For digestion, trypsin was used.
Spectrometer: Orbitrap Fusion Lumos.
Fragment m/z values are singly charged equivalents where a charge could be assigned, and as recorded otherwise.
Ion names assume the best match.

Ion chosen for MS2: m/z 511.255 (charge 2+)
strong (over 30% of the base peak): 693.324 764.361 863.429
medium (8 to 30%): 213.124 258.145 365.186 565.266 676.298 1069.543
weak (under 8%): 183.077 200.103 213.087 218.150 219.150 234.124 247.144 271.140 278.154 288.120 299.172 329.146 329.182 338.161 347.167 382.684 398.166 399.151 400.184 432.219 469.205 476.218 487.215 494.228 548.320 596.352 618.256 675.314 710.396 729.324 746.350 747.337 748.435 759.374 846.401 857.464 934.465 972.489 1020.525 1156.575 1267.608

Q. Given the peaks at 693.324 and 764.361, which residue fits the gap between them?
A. Here the gap is 71.037, a match for alanine (A) with its residue mass of 71.037.

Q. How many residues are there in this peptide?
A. Residue count: 10.

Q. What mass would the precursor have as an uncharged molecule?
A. With 1.00728 as the proton mass, (m/z − 1.00728) × 2 = 1020.495 Da.

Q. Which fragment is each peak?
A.
m/z 278.154: y2 +MK
m/z 365.186: y3 +S
m/z 494.228: y4 +E
m/z 565.266: y5 +A
m/z 693.324: y6 +Q
m/z 347.167: y6^2+
m/z 764.361: y7 +A
m/z 382.684: y7^2+
m/z 863.429: y8 +V
m/z 432.219: y8^2+
m/z 934.465: y9 +A
m/z 258.145: b3 +SAV
m/z 329.182: b4 +A
m/z 476.218: y4-H2O
m/z 675.314: y6-H2O
m/z 676.298: y6-NH3
m/z 338.161: y6-H2O^2+
m/z 746.350: y7-H2O
m/z 747.337: y7-NH3
m/z 846.401: y8-NH3
m/z 200.103: internal AQ
m/z 271.140: internal AQA
m/z 288.120: internal AES
m/z 299.172: internal VAQ
m/z 329.146: internal QAE
m/z 400.184: internal AQAE

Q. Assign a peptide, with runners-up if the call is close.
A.
- SAVAQAESMK (99%)

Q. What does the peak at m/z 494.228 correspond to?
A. You are looking at y4 at m/z 494.228, which corresponds to the last 4 residues (ESMK), charge 1+.

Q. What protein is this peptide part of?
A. Small ribosomal subunit protein uS3 (RPS3, P05750), residues 97 to 106.

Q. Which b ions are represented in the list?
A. b3 and b4.